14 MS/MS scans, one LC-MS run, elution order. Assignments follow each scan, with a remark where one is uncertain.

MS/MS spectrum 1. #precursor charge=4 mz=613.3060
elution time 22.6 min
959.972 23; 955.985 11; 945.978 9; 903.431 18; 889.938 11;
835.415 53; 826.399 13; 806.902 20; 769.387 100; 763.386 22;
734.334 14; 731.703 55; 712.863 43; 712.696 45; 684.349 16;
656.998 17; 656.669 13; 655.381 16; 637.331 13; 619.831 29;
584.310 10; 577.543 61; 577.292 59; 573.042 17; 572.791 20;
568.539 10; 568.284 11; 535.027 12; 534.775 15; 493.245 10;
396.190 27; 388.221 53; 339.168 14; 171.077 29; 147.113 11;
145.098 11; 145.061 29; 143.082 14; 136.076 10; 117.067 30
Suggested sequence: GSP[+15.9949]GPAGP[+15.9949]KGSTGEAGRP[+15.9949]GEPGLP[+15.9949]GAK 55%; else GSP[+15.9949]GP[+15.9949]AGPKGSTGEAGRP[+15.9949]GEPGLP[+15.9949]GAK 10%
Peak assignments for the first candidate:
y25^3+ 769.387
y25^4+ M+1 577.543
y25^4+ 577.292
y24^3+ 731.703
y4 388.221
y18^2+ 835.415
y23^3+ 712.696
y15^2+ 712.863
a2 117.067
b2 145.061
int(P[+15.9949]G) 171.077
y13^2+ 619.831
int(P[+15.9949]GPAG) 396.190
y16^2+ 763.386
y17^2+ 806.902
y21^3+ M+1 656.998
y7 655.381
y14^2+ 684.349
int(P[+15.9949]G-28) 143.082
int(P[+15.9949]GPA) 339.168
y21^3+ 656.669
y20^2+ 955.985
y1 147.113
y12^2+ 584.310

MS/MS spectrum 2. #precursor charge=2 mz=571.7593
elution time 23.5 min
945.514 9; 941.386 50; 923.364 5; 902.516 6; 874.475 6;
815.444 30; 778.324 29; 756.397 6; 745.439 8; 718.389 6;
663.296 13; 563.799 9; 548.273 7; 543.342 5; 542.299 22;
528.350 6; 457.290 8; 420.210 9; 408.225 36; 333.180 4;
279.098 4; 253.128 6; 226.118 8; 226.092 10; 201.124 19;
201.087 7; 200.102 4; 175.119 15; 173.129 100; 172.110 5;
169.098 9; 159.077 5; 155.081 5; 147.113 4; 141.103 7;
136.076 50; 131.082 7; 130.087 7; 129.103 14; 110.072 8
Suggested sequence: SLYDDQSGEK as its M+1 isotope 99%
Peak assignments:
a2 173.129
y8 941.386
Y immonium 136.076
y7 778.324
b2 201.124
y1-18 129.103
y6 663.296
y4 420.210
y5 548.273
y1-17 130.087
y1 147.113
int(YD) 279.098
y3 333.180

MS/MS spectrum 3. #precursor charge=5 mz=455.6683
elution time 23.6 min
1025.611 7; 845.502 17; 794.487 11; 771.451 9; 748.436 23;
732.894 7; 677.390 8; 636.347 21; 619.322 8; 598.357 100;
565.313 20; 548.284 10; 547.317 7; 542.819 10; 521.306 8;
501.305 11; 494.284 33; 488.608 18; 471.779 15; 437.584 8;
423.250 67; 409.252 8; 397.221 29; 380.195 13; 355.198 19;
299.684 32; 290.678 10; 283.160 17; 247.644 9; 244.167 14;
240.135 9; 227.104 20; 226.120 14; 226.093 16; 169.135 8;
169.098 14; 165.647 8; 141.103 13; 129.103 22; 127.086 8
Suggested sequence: K[+43.0058]PQPAAPPKKPEPAPVPEKPK 30%; else [+43.0058]-KPQPAAPPKKPEPAPVPEKPK 5%
Peak assignments for the first candidate:
y5 598.357
b14^3+ 494.284
y5^2+ 299.684
b3 397.221
y1-18 129.103
b6 636.347
int(PE) 227.104
b5 565.313
int(KPE) 355.198
b5^2+ 283.160
int(PA) 169.098
y2 244.167
int(PQ) 226.120
int(PA-28) 141.103
b3-17 380.195
y4 501.305
y7 794.487
b5-17 548.284
y5-18^2+ 290.678
y14^2+ 771.451
b4^2+ 247.644
int(PAA) 240.135
b6-17 619.322

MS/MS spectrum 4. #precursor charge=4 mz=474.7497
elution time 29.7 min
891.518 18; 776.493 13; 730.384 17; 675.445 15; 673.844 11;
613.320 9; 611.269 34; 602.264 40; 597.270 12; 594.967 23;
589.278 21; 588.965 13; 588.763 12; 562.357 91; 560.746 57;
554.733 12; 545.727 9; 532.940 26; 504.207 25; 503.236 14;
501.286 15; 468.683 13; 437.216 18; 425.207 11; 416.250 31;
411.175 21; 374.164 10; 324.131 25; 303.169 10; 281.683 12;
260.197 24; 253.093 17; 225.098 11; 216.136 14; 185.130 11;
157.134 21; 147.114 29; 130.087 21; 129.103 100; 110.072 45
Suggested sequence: LADHICSHQDTISSKLK 99%
Peak assignments:
y1-18 129.103
y5 562.357
b10^2+ 560.746
H immonium 110.072
b11-18^2+ 602.264
b11^2+ 611.269
int(ISSK) 416.250
y1 147.114
y14^3+ 532.940
int(ADH) 324.131
y2 260.197
y16^3+ 594.967
y1-17 130.087
a2 157.134
y8 891.518
b4 437.216
y13^2+ 730.384
int(DH) 253.093
y6 675.445
y9-18^2+ 501.286
b9^2+ 503.236
int(SK) 216.136
y7 776.493
y5^2+ 281.683
b2 185.130
int(SH) 225.098
y12^2+ 673.844
int(SSK) 303.169
b10^3+ 374.164

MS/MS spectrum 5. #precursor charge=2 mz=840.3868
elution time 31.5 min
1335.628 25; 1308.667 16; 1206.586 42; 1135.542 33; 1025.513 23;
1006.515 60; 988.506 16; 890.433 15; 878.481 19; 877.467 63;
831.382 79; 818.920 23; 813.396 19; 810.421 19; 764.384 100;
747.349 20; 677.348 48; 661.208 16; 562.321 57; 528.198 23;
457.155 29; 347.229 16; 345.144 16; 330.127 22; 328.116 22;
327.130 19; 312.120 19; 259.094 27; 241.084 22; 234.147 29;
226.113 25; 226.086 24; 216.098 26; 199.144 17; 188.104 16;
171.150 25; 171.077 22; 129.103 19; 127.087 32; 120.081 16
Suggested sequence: QSEEAEELSN[+0.9840]TNLSK 90%; else QSEEAEELSNTN[+0.9840]LSK 10%
Peak assignments for the first candidate:
y7 764.384
precursor-18^2+ 831.382
y8 877.467
y9 1006.515
y5 562.321
y6 677.348
y11 1206.586
y10 1135.542
b4-17 457.155
y2 234.147
int(EE) 259.094
b2 216.098
y12 1335.628
b5-17 528.198
int(EE-18) 241.084
b3-17 328.116
y7-17 747.349
y1-18 129.103
b3-18 327.130
a2 188.104
y9-18 988.506
b3 345.144
y3 347.229

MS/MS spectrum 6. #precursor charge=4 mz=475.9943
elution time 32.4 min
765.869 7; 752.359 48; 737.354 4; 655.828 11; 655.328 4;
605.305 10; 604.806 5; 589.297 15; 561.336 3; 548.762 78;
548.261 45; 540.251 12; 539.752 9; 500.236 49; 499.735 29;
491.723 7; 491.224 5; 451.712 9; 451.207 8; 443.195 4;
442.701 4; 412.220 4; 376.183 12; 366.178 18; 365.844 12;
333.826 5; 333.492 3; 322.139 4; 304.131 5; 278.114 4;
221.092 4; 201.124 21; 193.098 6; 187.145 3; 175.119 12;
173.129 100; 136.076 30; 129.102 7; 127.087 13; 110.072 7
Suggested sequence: SIK[+43.0058]GYTLPPHC[+57.0215]SRGER 85%
Peak assignments:
a2 173.129
y9^2+ 548.261
Y immonium 136.076
y8^2+ 499.735
b2 201.124
y1 175.119
y9^3+ 365.844
y15^3+ 605.305
y7^2+ M+1 451.712
y9-17^2+ 539.752
y7^2+ 451.207
H immonium 110.072
int(GY-28) 193.098
y10^2+ 604.806
int(GYT-18) 304.131
y8-17^2+ 491.224
y11^2+ 655.328
y7-17^2+ 442.701
int(GYT) 322.139
int(GY) 221.092
b4-17 412.220
y8^3+ 333.492

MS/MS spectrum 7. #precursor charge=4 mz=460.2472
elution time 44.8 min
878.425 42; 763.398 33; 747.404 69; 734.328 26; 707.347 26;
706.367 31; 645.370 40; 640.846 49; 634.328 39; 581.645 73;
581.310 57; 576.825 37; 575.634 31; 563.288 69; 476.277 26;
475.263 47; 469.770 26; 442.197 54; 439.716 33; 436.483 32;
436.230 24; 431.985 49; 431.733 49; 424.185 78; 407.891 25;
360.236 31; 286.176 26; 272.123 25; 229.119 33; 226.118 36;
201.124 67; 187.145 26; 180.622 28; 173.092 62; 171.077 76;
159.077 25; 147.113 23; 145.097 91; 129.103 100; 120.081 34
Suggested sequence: IDKIM[+15.9949]IDLDGTENKSK as its M+2 isotope 90%
Peak assignments:
y1-18 129.103
a2 201.124
y8 878.425
y7 763.398
y8^2+ 439.716
b2 229.119
y1 147.113

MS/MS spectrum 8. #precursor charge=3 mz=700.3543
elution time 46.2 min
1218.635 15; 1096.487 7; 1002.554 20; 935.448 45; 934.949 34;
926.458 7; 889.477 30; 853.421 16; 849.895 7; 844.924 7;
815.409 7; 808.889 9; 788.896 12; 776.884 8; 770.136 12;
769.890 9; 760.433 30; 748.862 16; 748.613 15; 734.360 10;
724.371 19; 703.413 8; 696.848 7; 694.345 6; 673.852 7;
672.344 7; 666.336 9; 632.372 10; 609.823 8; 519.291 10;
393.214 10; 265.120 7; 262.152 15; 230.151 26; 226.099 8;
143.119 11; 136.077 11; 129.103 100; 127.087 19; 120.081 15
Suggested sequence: TKYEETQSELEGALKESR as its M+1 isotope 99%
Peak assignments:
y16^2+ M+1 935.448
y16^2+ 934.949
y8 889.477
y7 760.433
b2 230.151
y9 1002.554
y13^2+ 724.371
y15^2+ 853.421
y11 1218.635
y2 262.152
y14^2+ 788.896
Y immonium 136.077
y5 632.372
y4 519.291
b3 393.214
y17^3+ 666.336
y11^2+ 609.823
y6 703.413
y12^2+ 673.852
b9 1096.487
precursor-17^3+ 694.345

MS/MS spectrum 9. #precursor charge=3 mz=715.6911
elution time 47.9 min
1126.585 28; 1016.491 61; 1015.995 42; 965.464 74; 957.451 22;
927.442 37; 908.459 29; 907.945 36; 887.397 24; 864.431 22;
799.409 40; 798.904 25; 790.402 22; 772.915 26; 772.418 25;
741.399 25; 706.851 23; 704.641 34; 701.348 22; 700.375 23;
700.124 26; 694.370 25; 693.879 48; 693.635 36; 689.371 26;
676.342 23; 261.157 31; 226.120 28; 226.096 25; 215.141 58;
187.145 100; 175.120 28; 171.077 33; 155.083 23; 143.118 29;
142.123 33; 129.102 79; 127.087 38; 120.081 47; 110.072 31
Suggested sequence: LTDSMDIELAKHNANVMNK as its M+1 isotope 99%
Peak assignments:
a2 187.145
y1-18 129.102
y17^2+ 965.464
y18^2+ M+1 1016.491
b2 215.141
y18^2+ 1015.995
y14^2+ M+1 799.409
y8 927.442
y16^2+ 907.945
H immonium 110.072
y2 261.157
y10 1126.585
y13^2+ 741.399
y14^2+ 798.904
b8-18 887.397
y6 676.342
y15^2+ 864.431
y7 790.402

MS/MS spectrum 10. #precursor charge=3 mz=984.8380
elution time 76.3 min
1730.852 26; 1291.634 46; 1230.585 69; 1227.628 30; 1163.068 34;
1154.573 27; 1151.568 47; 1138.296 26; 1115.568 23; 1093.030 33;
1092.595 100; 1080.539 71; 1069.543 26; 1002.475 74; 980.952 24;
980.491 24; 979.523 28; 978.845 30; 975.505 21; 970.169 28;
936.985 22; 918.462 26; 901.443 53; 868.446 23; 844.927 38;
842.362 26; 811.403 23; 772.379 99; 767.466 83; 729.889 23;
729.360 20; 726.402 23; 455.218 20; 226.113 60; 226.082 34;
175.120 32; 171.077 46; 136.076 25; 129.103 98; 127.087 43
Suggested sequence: KLEPTVVPEVEEEEIDITEPYHAER as its M+1 isotope 90%
Peak assignments:
y6 772.379
b7 767.466
y8 1002.475
y10 1230.585
y18^2+ 1093.030
y1 175.120
Y immonium 136.076
y9 1115.568
b17^2+ 975.505
int(PEVE) 455.218

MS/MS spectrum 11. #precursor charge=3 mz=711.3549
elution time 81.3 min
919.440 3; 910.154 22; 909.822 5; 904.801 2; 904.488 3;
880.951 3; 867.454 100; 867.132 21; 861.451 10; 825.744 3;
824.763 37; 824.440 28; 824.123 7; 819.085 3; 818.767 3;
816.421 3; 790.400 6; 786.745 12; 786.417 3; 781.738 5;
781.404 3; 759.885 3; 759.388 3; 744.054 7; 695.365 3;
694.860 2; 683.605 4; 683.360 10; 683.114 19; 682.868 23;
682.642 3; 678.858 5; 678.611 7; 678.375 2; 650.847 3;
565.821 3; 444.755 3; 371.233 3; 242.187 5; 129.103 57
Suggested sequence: TKLEQQVDDLEGSLEQEK[+43.0058] 15%; else REAEEEEWTVVSARGEVR 10%; else TK[+43.0058]LEQQVDDLEGSLEQEK 10%; else [+43.0058]-TKLEQQVDDLEGSLEQEK 10%
Peak assignments for the first candidate: none made

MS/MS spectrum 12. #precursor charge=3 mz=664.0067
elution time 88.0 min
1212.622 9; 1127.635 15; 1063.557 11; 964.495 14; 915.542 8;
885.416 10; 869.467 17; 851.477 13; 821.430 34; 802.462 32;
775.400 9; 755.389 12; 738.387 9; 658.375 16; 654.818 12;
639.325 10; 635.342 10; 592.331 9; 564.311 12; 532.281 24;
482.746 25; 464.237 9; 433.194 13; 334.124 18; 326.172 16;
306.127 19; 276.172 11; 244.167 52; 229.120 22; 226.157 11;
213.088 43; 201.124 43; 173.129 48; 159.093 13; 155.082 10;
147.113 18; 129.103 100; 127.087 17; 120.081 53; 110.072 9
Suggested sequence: M[+15.9949]WVEVSNPDLPIKWMK as its M+1 isotope 90%; else MW[+15.9949]VEVSNPDLPIKWMK as its M+1 isotope 5%
Peak assignments for the first candidate:
y1-18 129.103
y6 802.462
a2 306.127
y1 147.113
b2 334.124
y9 1127.635
W immonium 159.093
b3 433.194
y4 592.331
y3 464.237
y7 915.542

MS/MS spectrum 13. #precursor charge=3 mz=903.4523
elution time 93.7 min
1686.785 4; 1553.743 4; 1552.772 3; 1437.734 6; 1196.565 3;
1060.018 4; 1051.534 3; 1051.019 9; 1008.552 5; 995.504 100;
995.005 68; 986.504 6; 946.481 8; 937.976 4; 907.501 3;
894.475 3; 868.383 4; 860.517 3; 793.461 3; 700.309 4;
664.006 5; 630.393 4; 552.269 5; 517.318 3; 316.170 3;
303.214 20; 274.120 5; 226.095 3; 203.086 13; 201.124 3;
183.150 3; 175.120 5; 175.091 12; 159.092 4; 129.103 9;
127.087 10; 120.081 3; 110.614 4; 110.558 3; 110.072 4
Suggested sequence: AMLSWEPPLEDGGSDITNYIVDKR as its M+2 isotope 99%
Peak assignments:
y18^2+ M+1 995.504
y18^2+ 995.005
y2 303.214
b2 203.086
a2 175.091
y19-17^2+ 1051.019
y17^2+ 946.481
y18-17^2+ 986.504
y13 1437.734
y1 175.120
int(SW) 274.120
int(PPLED) 552.269
y8 1008.552
W immonium 159.092
y5 630.393
y17-17^2+ 937.976
b6-18 700.309
y7 907.501
y14 1552.772
b3 316.170
y4 517.318
y6 793.461
int(LS) 201.124

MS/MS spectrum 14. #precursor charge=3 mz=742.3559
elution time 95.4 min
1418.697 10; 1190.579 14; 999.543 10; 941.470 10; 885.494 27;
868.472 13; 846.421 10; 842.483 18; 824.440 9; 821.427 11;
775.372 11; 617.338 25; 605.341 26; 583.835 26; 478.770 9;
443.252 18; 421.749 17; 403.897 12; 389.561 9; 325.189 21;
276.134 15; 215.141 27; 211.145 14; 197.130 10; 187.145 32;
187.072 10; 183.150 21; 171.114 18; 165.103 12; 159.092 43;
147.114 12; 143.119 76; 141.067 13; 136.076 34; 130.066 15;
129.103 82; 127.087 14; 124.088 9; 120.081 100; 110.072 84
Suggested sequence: ADFQTIMDLSEKVGHIYEE 60%
Peak assignments:
F immonium 120.081
H immonium 110.072
Y immonium 136.076
y10 1190.579
y13^2+ 775.372
y12 1418.697
b2 187.072

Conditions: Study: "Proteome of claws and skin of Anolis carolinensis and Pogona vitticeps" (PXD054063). Organisms in this study: Anolis carolinensis and Pogona vitticeps. Enzyme: trypsin. Spectra were recorded on Orbitrap Exploris 480 using HCD fragmentation.